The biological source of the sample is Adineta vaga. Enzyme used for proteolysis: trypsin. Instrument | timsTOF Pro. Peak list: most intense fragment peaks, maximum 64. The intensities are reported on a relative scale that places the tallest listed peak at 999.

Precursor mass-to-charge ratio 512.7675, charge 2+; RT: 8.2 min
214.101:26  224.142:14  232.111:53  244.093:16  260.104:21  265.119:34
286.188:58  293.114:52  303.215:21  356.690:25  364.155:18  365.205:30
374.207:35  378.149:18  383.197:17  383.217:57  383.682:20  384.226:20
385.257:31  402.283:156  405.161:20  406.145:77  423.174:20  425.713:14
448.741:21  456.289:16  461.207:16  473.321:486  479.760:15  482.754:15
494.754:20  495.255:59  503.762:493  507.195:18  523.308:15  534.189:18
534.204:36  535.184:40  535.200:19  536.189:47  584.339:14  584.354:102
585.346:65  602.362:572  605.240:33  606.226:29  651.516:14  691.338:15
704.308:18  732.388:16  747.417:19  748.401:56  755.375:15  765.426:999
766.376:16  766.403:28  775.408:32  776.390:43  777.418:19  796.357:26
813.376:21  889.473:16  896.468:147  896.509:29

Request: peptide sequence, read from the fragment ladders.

The neutral mass is 1023.520 Da for the 2+ precursor at m/z 512.7675.

y series read C-terminus first; origin at water plus a proton (19.018):
y2 303.215: +284.197 = maybe K + R; order not shown
y3 402.283: +99.068 = V
y4 473.321: +71.038 = A
y5 602.362: +129.041 = E
y6 765.426: +163.064 = Y
y7 896.468: +131.042 = M
Delta (MH+ - last y): 128.06 = Q

b ladder, starting at 1.007 for a proton, read from the N-terminus:
b2 260.104: +259.097 = maybe C(+57.02) + V, or M + Q; order not shown
b3 423.174: +163.070 = Y

What the steps support is QMYEAV[284.197 Da]; they leave the rest open.

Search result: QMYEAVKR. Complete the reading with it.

KR accounts for the 284.197 gap (calc. 284.196).
Peptide mass: 1023.517 Da (calculated).

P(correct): 99%
What each peak is: 232.111 a2; 260.104 b2; 265.119 internal YE-CO; 286.188 y2-NH3; 293.114 internal YE; 303.215 y2; 374.207 y6-H2O(2+); 383.217 y6(2+); 385.257 y3-NH3; 402.283 y3; 405.161 b3-H2O; 406.145 b3-NH3; 423.174 b3; 425.713 b7(2+); 448.741 y7(2+); 456.289 y4-NH3; 473.321 y4; 503.762 p-H2O(2+); 534.204 b4-H2O; 535.184 b4-NH3; 584.354 y5-H2O; 602.362 y5; 605.240 b5-H2O; 606.226 b5-NH3; 704.308 b6-H2O; 747.417 y6-H2O; 748.401 y6-NH3; 765.426 y6; 896.468 y7